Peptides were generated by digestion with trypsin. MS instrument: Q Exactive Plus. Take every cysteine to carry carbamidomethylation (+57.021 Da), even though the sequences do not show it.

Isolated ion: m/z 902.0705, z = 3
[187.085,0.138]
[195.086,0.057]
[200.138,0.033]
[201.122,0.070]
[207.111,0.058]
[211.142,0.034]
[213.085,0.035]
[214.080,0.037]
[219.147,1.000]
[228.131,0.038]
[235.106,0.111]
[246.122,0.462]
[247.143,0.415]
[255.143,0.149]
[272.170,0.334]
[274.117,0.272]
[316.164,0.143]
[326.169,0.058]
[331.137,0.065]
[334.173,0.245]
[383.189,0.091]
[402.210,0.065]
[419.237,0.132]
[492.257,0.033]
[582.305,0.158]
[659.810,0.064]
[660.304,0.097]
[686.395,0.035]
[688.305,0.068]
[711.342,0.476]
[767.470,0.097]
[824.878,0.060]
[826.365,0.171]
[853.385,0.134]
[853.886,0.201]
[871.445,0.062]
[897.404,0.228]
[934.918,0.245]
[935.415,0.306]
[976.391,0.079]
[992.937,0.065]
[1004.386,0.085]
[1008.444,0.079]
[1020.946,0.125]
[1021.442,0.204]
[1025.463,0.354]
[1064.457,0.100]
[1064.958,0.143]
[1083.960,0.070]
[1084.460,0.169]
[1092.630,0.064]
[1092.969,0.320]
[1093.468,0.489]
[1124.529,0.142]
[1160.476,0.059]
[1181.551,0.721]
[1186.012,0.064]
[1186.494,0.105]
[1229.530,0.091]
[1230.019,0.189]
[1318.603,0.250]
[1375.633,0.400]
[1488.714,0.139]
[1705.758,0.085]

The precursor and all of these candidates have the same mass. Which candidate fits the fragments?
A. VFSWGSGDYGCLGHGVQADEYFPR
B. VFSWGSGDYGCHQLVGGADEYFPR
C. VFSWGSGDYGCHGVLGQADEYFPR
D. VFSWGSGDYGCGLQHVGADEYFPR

A: VFSWGSGDYGCLGHGVQADEYFPR. The b and y ions that match come to 24 for A, 18 for B, 19 for C and 20 for D.

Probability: 0.99
Assignments:
195.086 internal GH
200.138 internal VQ-28
207.111 internal FS-28
219.147 a2
228.131 internal VQ
235.106 internal FS
246.122 internal SW-28
247.143 b2
255.143 y2-17
272.170 y2
274.117 internal SW
316.164 b3-18
331.137 internal SWG
334.173 b3
402.210 y3-17
419.237 y3
582.305 y4
659.810 y11^2
711.342 y5
824.878 y14^2
826.365 y6
853.385 y15^2
853.886 y15^2 isotope
897.404 y7
934.918 y16^2
935.415 y16^2 isotope
1008.444 y8-17
1020.946 y18^2
1021.442 y18^2 isotope
1025.463 y8
1064.457 y19^2
1064.958 y19^2 isotope
1083.960 y20-18^2
1084.460 y20-17^2
1092.969 y20^2
1093.468 y20^2 isotope
1124.529 y9
1181.551 y10
1186.012 y21^2
1229.530 y22^2
1318.603 y11
1375.633 y12
1488.714 y13
1705.758 y15